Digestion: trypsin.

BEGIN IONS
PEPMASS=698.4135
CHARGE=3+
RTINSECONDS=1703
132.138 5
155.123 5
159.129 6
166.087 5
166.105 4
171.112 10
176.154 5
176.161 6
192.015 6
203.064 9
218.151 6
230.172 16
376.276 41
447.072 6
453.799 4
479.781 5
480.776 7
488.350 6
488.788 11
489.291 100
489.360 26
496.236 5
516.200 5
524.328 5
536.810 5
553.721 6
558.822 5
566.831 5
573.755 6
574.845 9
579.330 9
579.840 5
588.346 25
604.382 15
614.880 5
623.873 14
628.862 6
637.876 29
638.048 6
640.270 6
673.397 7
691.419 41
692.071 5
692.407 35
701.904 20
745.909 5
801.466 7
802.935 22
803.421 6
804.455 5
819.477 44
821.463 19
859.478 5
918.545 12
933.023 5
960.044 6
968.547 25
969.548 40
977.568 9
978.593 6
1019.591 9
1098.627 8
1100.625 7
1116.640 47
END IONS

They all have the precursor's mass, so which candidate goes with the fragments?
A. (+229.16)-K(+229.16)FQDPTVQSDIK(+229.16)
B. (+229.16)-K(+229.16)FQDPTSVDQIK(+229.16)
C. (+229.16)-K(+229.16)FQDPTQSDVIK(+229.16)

Selected: A, (+229.16)-K(+229.16)FQDPTVQSDIK(+229.16). The matched b and y ions number 16 for A, 11 for B and 11 for C.

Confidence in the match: almost certain
Fragment matches: [(203.064, "internal SD"), (230.172, "intact tag"), (376.276, "y1"), (480.776, "b4-NH3²⁺"), (489.291, "b4²⁺"), (489.360, "y2"), (558.822, "y8²⁺"), (579.330, "b6-H2O²⁺"), (579.840, "b6-NH3²⁺"), (588.346, "b6²⁺"), (604.382, "y3"), (628.862, "b7-H2O²⁺"), (637.876, "b7²⁺"), (673.397, "y4-H2O"), (691.419, "y4"), (692.407, "precursor-H2O³⁺"), (701.904, "b8²⁺"), (801.466, "y5-H2O"), (802.935, "b10²⁺"), (819.477, "y5"), (859.478, "b11²⁺"), (918.545, "y6"), (977.568, "b4"), (1019.591, "y7"), (1098.627, "y8-H2O"), (1116.640, "y8")]